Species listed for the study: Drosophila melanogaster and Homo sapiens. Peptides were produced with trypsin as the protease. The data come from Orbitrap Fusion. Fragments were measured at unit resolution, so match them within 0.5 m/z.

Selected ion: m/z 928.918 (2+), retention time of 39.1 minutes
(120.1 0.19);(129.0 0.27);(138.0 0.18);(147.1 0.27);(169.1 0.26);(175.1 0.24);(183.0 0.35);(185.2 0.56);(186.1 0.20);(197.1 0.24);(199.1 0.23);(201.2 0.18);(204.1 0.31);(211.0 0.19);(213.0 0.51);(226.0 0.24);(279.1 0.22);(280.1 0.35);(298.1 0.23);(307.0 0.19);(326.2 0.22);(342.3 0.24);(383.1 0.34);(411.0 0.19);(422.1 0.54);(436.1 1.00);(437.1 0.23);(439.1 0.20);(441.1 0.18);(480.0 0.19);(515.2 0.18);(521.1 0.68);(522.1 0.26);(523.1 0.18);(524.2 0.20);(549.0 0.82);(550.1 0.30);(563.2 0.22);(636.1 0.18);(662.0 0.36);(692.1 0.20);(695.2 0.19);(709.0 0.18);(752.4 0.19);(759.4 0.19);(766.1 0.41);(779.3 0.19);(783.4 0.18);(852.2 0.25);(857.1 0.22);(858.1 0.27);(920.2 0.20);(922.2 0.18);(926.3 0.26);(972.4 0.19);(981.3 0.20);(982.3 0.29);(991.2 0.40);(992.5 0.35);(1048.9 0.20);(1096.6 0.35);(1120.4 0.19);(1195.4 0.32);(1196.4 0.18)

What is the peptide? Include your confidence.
{"C[Pyro-carbamidomethyl]YEIIDVETDDVFAGK": "good, 85%"}

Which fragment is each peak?
m/z 120.1: immonium F
m/z 129.0: y1-H2O
m/z 147.1: y1
m/z 204.1: y2
m/z 279.1: a2
m/z 307.0: b2
m/z 422.1: y4
m/z 436.1: b3
m/z 437.1: b3 isotope
m/z 521.1: y5
m/z 522.1: y5 isotope
m/z 549.0: b4
m/z 550.1: b4 isotope
m/z 636.1: y6
m/z 662.0: b5
m/z 852.2: y8
m/z 858.1: b7-H2O
m/z 981.3: y9
m/z 1195.4: y11
m/z 1196.4: y11 isotope

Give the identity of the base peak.
Peak m/z 436.1 -> b3: the first 3 residues (CYE), charge 1+.